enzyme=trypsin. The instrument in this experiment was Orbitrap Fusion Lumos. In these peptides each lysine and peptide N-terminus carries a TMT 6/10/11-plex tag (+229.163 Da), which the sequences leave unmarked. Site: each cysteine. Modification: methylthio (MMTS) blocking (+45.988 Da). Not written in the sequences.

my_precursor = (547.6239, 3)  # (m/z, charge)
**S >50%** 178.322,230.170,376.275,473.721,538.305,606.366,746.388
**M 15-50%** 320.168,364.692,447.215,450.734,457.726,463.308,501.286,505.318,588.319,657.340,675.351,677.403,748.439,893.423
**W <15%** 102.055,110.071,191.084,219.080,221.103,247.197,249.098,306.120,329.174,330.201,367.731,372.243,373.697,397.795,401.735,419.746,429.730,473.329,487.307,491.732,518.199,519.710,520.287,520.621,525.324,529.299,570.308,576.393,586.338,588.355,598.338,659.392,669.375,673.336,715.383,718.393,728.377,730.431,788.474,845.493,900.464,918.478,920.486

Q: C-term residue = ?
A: Lysine, symbol K.

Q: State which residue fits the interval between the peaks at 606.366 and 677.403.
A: With a residue mass of 71.037, alanine (A) matches the gap of 71.037.

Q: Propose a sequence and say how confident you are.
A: AAESSAM[+15.9949]AATEK
Probability: 99%
Not ruled out: n/a

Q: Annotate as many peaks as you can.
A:
  746.388 b6
  606.366 y3
  376.275 y1
  230.170 whole tag
  505.318 y2
  675.351 b5
  657.340 b5-H2O
  677.403 y4
  748.439 y5
  588.319 b4
  893.423 b7
  501.286 b3
  659.392 y4-H2O
  730.431 y5-H2O
  728.377 b6-H2O
  372.243 b2
  330.201 y4-H2O 2+
  191.084 internal AM[+15.9949]-CO
  718.393 a6
  900.464 b8-CH4SO
  219.080 internal AM[+15.9949]
  487.307 y2-H2O
  570.308 b4-H2O
  588.355 y3-H2O
  102.055 Imm-E

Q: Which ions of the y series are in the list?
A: y1, y2, y3, y4 and y5.